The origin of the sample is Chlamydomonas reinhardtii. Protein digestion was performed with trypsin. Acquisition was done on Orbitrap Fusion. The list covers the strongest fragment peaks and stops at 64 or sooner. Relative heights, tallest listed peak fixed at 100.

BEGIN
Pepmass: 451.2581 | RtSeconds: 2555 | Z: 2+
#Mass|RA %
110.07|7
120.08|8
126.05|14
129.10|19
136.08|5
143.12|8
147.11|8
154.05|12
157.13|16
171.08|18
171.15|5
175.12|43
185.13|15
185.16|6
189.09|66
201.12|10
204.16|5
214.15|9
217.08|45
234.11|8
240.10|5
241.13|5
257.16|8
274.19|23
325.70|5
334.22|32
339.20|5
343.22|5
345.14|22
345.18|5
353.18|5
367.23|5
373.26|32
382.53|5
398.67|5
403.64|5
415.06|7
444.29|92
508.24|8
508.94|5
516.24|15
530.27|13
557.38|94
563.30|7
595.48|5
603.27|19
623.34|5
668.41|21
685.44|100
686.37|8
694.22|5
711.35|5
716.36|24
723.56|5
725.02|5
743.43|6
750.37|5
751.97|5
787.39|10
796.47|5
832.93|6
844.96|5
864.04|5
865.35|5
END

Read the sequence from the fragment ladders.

A precursor at m/z 451.2581 with charge 2+ means a neutral mass of 900.502 Da.

y-ion ladder, read starting at the C-terminus, from H2O plus a proton (19.018):
y1 175.12: +156.10 = R
y2 274.19: +99.07 = V
y3 373.26: +99.07 = V
y4 444.29: +71.03 = A
y5 557.38: +113.09 = L/I
y6 685.44: +128.06 = Q
Going from the last y ion to the whole peptide (MH+): 216.07 = a gap that fits D + T, or E + S (order open)

b ladder as read from the N-terminus, with a proton (1.007) as the base:
b2 217.08: +216.07 = a gap that fits D + T, or E + S (order open)
b3 345.14: +128.06 = Q

From these steps alone: [gap 216.07]QLAVVR. Mass does not tell L from I, so L stands for either.

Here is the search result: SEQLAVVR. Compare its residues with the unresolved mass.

The gap of 216.07 is SE, calculated 216.075.
The peptide's calculated mass is 900.503 Da.

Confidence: very strong, 99%
Identified fragments: 157.13 LA-CO internal, 175.12 y1, 185.13 LA internal, 189.09 a2, 217.08 b2, 257.16 y2-NH3, 274.19 y2, 343.22 y6 2+, 345.14 b3, 373.26 y3, 444.29 y4, 557.38 y5, 668.41 y6-NH3, 685.44 y6, 796.47 y7-H2O